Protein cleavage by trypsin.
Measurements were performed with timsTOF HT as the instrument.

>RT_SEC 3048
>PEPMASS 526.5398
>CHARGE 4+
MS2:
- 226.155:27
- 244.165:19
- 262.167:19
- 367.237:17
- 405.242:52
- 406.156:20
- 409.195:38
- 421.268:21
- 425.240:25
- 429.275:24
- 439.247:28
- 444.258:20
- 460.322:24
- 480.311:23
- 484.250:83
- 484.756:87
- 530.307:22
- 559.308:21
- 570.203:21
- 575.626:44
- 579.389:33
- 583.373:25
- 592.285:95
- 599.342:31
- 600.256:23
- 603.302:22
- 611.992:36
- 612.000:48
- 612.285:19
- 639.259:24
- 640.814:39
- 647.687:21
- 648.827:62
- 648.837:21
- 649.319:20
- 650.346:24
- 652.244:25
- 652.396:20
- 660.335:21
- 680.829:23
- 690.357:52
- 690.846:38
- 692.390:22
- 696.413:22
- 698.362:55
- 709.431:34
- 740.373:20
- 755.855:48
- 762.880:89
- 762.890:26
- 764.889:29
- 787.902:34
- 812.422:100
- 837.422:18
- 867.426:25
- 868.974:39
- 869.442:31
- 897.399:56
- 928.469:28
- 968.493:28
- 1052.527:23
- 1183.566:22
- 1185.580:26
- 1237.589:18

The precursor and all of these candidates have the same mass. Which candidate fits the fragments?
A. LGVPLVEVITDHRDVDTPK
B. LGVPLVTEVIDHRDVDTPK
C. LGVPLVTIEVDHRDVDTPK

LGVPLVEVITDHRDVDTPK, candidate A. Counting the matched b and y ions gives 14 for A, 10 for B and 10 for C.

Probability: 0.99
Peak labels: 226.155 [y2-H2O]; 244.165 [y2]; 367.237 [b4]; 409.195 [internal DHR]; 480.311 [b5]; 484.250 [y8^2]; 484.756 [y8^2 M+1]; 559.308 [y5]; 579.389 [b6]; 592.285 [y10^2]; 611.992 [y16^3]; 648.827 [y11^2]; 698.362 [y12^2]; 762.890 [y13^2]; 812.422 [y14^2]; 868.974 [y15^2]; 1183.566 [y10]